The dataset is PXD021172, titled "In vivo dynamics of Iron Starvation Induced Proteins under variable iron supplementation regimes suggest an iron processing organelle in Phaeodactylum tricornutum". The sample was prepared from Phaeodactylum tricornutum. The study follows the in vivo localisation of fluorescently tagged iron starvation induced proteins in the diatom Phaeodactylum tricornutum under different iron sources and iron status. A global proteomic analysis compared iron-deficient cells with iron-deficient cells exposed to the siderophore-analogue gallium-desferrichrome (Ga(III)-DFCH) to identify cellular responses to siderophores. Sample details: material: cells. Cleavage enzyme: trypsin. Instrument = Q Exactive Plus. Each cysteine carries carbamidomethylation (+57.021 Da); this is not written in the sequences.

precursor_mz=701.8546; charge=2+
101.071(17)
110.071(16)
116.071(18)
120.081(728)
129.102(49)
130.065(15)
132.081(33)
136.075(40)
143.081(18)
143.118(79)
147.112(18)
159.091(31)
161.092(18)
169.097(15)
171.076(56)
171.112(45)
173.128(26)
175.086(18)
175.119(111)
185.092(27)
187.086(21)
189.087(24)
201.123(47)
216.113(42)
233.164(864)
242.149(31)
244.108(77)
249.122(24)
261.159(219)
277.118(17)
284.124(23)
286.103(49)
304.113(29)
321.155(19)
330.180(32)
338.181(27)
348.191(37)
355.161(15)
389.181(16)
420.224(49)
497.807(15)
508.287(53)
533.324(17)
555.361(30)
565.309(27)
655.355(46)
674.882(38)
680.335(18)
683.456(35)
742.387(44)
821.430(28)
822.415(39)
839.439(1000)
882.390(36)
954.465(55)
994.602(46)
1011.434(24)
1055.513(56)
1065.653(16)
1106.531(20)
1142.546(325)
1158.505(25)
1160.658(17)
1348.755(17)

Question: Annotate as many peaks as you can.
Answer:
| m/z | ion |
|---|---|
| 120.081 | Imm-F |
| 136.075 | Imm-Y |
| 143.118 | GL-28 internal |
| 161.092 | ST-28 internal |
| 171.076 | ST-18 internal |
| 171.112 | GL internal |
| 173.128 | IS-28 internal |
| 175.119 | y1 |
| 185.092 | PS internal |
| 189.087 | ST internal |
| 201.123 | IS internal |
| 233.164 | a2 |
| 261.159 | b2 |
| 286.103 | STD-18 internal |
| 304.113 | STD internal |
| 321.155 | y2-17 |
| 330.180 | b3-18 |
| 338.181 | y2 |
| 348.191 | b3 |
| 389.181 | PSFG internal |
| 420.224 | y7^2+ |
| 508.287 | y4 |
| 655.355 | y5 |
| 742.387 | y6 |
| 821.430 | y7-18 |
| 822.415 | y7-17 |
| 839.439 | y7 |
| 954.465 | y8 |
| 1055.513 | y9 |
| 1142.546 | y10 |

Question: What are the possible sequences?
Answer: FISTDPSFGLYR (confidence 99%)

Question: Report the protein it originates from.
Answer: Eukaryotic translation initiation factor 3 subunit L (PHATRDRAFT_1874, B7FV13), residues 372 to 383.

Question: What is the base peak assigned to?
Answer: The ion y7 gives the peak at m/z 839.439; it corresponds to the last 7 residues (PSFGLYR), charge 1+.

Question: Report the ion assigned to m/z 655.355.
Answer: You are looking at y5 at m/z 655.355, which corresponds to the last 5 residues (FGLYR), charge 1+.

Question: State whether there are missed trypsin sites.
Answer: No site was missed.